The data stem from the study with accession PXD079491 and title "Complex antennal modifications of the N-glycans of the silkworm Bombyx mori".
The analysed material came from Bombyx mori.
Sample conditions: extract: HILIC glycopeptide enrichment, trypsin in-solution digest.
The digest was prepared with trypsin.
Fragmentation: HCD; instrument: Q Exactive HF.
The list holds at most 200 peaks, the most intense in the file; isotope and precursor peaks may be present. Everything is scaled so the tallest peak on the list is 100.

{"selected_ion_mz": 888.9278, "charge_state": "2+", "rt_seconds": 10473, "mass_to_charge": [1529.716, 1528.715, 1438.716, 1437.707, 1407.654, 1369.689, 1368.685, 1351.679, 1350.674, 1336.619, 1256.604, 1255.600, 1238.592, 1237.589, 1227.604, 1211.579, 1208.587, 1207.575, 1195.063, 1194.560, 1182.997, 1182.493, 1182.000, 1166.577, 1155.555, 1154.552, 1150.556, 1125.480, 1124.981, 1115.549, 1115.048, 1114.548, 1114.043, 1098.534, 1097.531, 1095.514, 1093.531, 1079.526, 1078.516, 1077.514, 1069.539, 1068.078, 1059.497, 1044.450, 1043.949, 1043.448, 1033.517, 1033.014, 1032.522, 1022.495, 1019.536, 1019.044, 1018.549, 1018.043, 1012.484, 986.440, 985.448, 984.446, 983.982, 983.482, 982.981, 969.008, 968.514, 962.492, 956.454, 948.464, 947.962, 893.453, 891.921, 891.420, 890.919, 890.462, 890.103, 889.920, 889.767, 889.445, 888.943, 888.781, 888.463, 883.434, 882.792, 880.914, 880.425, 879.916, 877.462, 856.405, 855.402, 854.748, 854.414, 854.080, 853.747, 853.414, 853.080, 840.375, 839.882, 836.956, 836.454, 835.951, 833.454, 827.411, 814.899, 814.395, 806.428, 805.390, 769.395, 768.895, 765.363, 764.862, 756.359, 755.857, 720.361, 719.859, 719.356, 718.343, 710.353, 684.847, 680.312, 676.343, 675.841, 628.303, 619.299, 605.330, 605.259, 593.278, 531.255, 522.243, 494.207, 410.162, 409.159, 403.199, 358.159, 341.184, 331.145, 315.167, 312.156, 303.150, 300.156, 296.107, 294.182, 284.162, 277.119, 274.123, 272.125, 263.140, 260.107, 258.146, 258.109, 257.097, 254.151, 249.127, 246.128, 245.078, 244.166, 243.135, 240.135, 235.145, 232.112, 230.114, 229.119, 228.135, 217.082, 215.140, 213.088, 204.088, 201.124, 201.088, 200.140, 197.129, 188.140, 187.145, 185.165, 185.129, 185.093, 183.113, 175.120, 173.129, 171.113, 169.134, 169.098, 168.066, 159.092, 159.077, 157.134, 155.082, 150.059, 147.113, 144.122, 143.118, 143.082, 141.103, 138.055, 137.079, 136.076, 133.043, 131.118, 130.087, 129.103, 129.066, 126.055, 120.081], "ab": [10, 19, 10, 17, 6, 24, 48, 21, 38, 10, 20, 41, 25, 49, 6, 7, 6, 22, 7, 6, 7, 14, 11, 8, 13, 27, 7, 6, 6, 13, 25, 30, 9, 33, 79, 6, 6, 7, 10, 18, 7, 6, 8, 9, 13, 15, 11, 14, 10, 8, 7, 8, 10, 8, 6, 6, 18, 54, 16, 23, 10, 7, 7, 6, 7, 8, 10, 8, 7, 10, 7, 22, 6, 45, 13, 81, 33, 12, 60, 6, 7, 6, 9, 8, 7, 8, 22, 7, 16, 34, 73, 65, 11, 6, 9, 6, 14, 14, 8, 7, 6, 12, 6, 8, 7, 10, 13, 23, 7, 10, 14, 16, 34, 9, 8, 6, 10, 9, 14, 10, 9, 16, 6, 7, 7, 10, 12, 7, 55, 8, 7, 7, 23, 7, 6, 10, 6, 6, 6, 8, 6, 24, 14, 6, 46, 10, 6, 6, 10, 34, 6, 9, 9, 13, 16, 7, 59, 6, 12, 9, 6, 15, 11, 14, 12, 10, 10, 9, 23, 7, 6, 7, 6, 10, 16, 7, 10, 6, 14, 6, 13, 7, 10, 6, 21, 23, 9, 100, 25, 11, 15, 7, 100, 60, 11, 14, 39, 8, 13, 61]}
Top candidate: AAEFDALHEIGTIC[+57.0215]VM (confident, 99%)
Mods: carbamidomethylation on C14
Chemical formula: C77H121N19O25S2
Calculated mass: 1775.8222 Da
Mass error: +10.6 ppm
Matched intensity: 33%
Cleavages seen: 12 of 15
Source protein: Calcium-transporting ATPase (100302733, C7AQP4)
Protein positions: 404-419
Taxon: Bombyx mori
Precursor neutral mass: 1775.841 Da
Specificity: one end was not made by the enzyme
Fragment ions:
150.059  y1
249.127  y2
409.159  y3
522.243  y4
680.312  y6
1059.497  y9
143.082  b2
272.125  b3
605.259  b6
718.343  b7
855.402  b8
984.446  b9
1097.531  b10
1154.552  b11
1255.600  b12
628.303  b12^2
1368.685  b13
684.847  b13^2
1528.715  b14
764.862  b14^2
814.395  b15^2
1237.589  b12-H2O
619.299  b12-H2O^2
1350.674  b13-H2O
675.841  b13-H2O^2
755.857  b14-H2O^2
805.390  b15-H2O^2
827.411  a8
956.454  a9
1069.539  a10
1227.604  a12
879.916  parent-H2O^2
300.156  internal DAL
120.081  immonium F
133.043  immonium C(cam)
410.162  y3 isotope
676.343  b13-H2O^2 isotope
756.359  b14-H2O^2 isotope
765.363  b14^2 isotope
814.899  b15^2 isotope
856.405  b8 isotope
880.425  parent-H2O^2 isotope
985.448  b9 isotope
1098.534  b10 isotope
1155.555  b11 isotope
1238.592  b12-H2O isotope
1256.604  b12 isotope
1351.679  b13-H2O isotope
1369.689  b13 isotope
1529.716  b14 isotope